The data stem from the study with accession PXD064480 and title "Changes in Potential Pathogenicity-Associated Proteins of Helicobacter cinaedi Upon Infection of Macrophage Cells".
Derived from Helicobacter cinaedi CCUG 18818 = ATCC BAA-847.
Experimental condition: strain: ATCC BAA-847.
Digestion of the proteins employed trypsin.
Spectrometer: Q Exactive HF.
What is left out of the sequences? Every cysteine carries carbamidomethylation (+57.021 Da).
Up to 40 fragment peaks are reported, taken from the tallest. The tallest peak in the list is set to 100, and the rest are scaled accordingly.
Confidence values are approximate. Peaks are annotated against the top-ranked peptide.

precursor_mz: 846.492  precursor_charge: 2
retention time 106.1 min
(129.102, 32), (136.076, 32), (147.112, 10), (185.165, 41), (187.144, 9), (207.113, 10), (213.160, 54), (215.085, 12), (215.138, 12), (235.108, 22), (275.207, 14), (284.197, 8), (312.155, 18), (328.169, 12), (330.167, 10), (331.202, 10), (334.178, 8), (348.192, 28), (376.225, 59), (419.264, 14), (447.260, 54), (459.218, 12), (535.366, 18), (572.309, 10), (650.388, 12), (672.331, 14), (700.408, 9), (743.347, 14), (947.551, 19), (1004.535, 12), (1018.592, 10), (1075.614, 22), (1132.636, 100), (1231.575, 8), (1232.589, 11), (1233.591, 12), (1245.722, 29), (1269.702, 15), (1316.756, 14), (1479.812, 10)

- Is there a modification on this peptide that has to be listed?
  No, none.

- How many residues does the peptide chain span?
  The peptide has 16 residues.

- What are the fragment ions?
  y1 147.112, y2 275.207, y5 650.388, y8 947.551, y9 1018.592, y10 1075.614, y11 1132.636, y12 1245.722, y13 1316.756, y14 1479.812, b2 213.160, b3 376.225, b4 447.260, y1-18 129.102, a2 185.165, a4 419.264, internal-YA-28 207.113, internal-YA 235.108, internal-PVD 312.155, internal-IYA 348.192, internal-PVDFL 572.309, immonium Y 136.076

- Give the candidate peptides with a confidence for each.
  {"VIYAIGGATPVDFLKK": 0.99}

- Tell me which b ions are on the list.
  b2, b3 and b4.

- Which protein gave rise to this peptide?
  Pyridine nucleotide-disulfide oxidoreductase (trxB_2, A0AAI8ML46), residues 250 to 265.